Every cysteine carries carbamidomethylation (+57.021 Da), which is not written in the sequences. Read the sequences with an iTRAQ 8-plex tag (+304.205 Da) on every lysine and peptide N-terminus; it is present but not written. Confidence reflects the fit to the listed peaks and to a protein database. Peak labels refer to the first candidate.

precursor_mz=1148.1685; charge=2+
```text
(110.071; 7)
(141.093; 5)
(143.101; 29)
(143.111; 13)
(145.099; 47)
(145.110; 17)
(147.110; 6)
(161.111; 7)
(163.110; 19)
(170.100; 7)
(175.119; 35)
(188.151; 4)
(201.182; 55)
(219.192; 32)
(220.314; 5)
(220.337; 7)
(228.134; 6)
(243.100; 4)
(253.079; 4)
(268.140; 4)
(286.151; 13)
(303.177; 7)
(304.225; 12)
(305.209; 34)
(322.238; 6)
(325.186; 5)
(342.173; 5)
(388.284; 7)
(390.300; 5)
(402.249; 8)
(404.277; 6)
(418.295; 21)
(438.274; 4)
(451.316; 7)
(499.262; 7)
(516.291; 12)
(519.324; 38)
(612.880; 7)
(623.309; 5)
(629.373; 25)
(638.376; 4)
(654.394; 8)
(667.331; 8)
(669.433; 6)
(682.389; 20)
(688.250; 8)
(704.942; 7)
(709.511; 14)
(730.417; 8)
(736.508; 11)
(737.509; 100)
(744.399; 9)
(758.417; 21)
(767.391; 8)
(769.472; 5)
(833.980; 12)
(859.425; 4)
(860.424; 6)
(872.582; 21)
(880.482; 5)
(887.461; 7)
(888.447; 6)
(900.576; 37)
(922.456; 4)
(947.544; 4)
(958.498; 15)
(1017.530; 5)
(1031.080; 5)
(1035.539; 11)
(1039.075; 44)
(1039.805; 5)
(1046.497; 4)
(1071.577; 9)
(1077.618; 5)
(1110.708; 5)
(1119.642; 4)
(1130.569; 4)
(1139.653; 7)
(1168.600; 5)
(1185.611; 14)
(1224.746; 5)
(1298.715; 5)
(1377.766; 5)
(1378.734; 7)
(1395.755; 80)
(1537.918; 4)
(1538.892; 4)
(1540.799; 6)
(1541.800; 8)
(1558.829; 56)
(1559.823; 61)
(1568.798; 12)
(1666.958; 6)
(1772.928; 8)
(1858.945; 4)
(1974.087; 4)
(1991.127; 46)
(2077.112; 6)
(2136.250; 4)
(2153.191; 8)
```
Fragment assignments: 175.119 (y1); 303.177 (y2); 402.249 (y3); 516.291 (y4); 629.373 (y5); 758.417 (y6); 887.461 (y7); 958.498 (y8); 1071.577 (y9); 1185.611 (y10); 1298.715 (y11); 1395.755 (y12); 1558.829 (y13); 737.509 (b1); 900.576 (b2); 1110.708 (b4); 1224.746 (b5); 704.942 (b7++); 1537.918 (b8); 769.472 (b8++); 1666.958 (b9); 833.980 (b9++); 947.544 (b11++); 286.151 (y2-NH3); 499.262 (y4-NH3); 1168.600 (y10-NH3); 1377.766 (y12-H2O); 1378.734 (y12-NH3); 1540.799 (y13-H2O); 1541.800 (y13-NH3); 709.511 (a1); 872.582 (a2); 1139.653 (precursor-NH3++); 228.134 (IN internal); 325.186 (PIN internal); 1559.823 (y13 13C)
Matches: {"KYPINLAEEINVQR": "very strong"}
Monoisotopic mass: 2294.3208 Da
Error: +0.7 ppm
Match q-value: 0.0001
Measured neutral mass: 2294.322 Da
Residues whose order the peaks leave open: none

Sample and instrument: The sample was sourced from Penaeus vannamei. Experimental condition: material: hepatopancreas; treatment: white spot syndrome virus infection; time: 12 h post infection. The peptides result from digestion with trypsin. What were the spectra measured on? Q Exactive HF.